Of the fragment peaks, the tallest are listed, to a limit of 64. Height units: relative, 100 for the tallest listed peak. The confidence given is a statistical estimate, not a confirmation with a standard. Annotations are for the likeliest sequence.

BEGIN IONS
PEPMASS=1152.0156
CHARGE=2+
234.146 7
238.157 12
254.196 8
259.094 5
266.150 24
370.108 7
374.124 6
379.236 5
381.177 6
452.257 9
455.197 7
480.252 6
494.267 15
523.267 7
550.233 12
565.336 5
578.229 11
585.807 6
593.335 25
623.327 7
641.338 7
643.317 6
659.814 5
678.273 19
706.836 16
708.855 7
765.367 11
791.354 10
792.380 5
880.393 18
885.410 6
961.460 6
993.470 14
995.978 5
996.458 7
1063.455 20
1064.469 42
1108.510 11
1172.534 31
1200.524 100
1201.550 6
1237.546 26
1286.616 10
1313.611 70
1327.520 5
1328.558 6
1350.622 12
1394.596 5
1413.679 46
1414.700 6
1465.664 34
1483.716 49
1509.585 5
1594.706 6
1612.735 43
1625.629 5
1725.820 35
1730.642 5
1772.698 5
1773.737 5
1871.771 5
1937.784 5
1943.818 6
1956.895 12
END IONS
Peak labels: y2 +SK = 234.146; y7 = 765.367; y8 +D = 880.393; y9 +L = 993.470; y10 +D = 1108.510; y11 +E = 1237.546; y12 +L = 1350.622; y13 +D = 1465.664; y14 +F = 1612.735; y15 +I = 1725.820; y17²⁺ +PV = 961.460; b5 = 578.229; y14-H2O = 1594.706; y18-H3PO4²⁺ = 995.978; b4-H3PO4 = 381.177; b5-H3PO4 = 480.252; b6-H3PO4 = 593.335; a5 = 550.233
Proposed peptide: VDS(ph)PVIFDLEDLDSETDVSK (near certain)
Mods: phosphorylation on S3 | Elemental formula: C96H152N21O42P | Matched intensity: 30% | Bond coverage: 11 of 19 | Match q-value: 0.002 | Source protein: C-myc promoter-binding protein (DENND4A, Q7Z401) | Protein positions: 1115-1134 | Organism: Homo sapiens | Order not shown by the fragments: V1-S3, P4-V5, S14-V18, S19-K20

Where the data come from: Organism: Homo sapiens. Peptides were generated by digestion with trypsin. The experiment used Q Exactive HF-X as its mass spectrometer. These are deconvoluted peaks, so an ion of higher charge, the precursor included, can appear at its 1+ m/z.